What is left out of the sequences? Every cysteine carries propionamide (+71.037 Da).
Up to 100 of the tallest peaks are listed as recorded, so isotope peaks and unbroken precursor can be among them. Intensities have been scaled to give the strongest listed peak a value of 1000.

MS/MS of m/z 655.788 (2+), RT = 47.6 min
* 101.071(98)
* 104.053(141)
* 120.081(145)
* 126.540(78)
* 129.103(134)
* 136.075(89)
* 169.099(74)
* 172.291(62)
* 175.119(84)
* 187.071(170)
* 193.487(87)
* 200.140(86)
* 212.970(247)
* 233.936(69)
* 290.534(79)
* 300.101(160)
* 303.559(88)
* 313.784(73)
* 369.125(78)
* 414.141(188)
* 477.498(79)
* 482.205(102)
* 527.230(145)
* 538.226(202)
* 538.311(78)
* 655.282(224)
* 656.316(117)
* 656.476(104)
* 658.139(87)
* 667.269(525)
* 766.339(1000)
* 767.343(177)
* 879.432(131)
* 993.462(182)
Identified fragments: 104.053 immonium M | 175.119 y1 | 187.071 b2 | 300.101 b3-H2O | 414.141 b4-H2O | 527.230 b5-H2O | 538.226 y4 | 667.269 y5 | 766.339 y6 | 767.343 y6 isotope | 879.432 y7 | 993.462 y8
Hits:
1. EGMNIVEAM(diox)ER, probable
PTMs: dioxidation on M9
Formula: C51H87N15O21S2
Intensity explained: 58%
Cleavages seen: 7 of 10
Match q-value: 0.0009
Stretches of unproven order: E1-G2, A8-E10

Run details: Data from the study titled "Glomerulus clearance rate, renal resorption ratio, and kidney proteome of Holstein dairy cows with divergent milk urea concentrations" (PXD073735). Source species: Bos taurus. Recorded for this sample: strain: German Holstein; material: kidney cortex and medulla; medium: total mixed ration, 15% crude protein. Proteins were subjected to digestion with trypsin. The measurements were made on Q Exactive HF.